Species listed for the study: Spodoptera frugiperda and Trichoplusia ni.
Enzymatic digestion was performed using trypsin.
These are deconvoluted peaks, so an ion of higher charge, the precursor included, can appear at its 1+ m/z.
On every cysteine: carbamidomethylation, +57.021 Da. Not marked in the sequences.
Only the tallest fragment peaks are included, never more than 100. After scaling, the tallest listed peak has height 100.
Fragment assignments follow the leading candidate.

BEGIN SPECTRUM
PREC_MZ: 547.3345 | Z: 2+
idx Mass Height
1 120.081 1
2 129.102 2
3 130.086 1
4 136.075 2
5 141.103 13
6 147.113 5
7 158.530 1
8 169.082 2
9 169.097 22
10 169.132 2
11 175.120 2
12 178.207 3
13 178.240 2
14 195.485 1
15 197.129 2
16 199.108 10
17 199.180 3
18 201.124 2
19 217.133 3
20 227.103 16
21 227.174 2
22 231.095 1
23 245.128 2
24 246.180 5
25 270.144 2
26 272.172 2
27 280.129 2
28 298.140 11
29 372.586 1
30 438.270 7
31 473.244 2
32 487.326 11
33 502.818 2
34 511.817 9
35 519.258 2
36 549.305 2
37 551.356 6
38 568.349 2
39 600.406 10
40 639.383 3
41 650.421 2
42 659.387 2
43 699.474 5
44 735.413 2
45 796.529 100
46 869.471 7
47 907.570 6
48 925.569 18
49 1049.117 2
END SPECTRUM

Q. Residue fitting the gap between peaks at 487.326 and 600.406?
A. For a gap of 113.080, the match is leucine or isoleucine (L/I), with residue mass 113.084.

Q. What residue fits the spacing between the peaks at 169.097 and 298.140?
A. For a gap of 129.043, the match is glutamate (E), with residue mass 129.043.

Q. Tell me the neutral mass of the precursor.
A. Using (m/z − 1.00728) × 2, the mass is 1092.654 Da.

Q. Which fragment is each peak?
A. 796.529 = y8, 169.097 = b2, 925.569 = y9, 227.103 = int(PE), 141.103 = a2, 298.140 = b3, 487.326 = y5, 600.406 = y6, 199.108 = int(PE-CO), 511.817 = y10(2+), 438.270 = int(PVLGA), 551.356 = int(PVLGAI), 907.570 = y9-H2O, 147.113 = y1, 699.474 = y7, 246.180 = y2, 280.129 = b3-H2O, 197.129 = int(PV), 502.818 = y10-H2O(2+), 270.144 = a3, 735.413 = b8, 169.132 = int(PV-CO), 129.102 = y1-H2O, 130.086 = y1-NH3

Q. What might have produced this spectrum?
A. APEPVLGAIVK, high, 99%

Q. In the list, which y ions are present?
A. y1, y2, y5, y6, y7, y8, y9 and y10.